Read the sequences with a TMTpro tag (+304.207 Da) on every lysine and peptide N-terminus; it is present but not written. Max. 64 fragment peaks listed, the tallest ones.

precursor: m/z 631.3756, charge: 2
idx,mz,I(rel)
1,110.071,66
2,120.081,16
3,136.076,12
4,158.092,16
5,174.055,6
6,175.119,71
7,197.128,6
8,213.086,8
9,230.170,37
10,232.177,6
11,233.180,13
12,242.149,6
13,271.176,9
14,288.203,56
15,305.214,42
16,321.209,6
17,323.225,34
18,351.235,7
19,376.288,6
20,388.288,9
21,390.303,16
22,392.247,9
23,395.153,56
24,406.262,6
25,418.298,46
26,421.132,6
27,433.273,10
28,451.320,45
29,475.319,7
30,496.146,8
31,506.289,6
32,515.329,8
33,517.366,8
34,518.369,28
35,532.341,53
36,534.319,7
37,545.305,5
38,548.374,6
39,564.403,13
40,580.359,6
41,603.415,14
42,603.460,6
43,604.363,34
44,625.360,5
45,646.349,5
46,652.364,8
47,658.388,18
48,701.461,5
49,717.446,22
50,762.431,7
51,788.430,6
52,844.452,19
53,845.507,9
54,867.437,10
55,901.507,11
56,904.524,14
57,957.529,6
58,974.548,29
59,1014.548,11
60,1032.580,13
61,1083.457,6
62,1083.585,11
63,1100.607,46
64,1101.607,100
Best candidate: LGELQELR (0.99)
Precursor error: +0.3 ppm
Matched intensity: 34%
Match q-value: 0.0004
Neutral mass: 1260.737 Da
Residues whose order the peaks leave open: none
Peak identities: 175.12 y1+; 288.20 y2+; 418.30 b1+; 305.21 whole tag; 604.36 b3+; 974.55 b6+; 717.45 b4+; 844.45 y7+; 658.39 y5+; 390.30 a1+; 158.09 y1-NH3+; 845.51 b5+; 271.18 y2-NH3+; 475.32 b2+; 957.53 b6-NH3+; 545.31 y4+

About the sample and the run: This sample is of Mus musculus origin. Recorded for this sample: strain: C57BL/6J; genotype: wild type; mixed in run: ages 6, 15, 24 and 30 months. Protein cleavage by trypsin. Analysis was carried out on Orbitrap Fusion Lumos.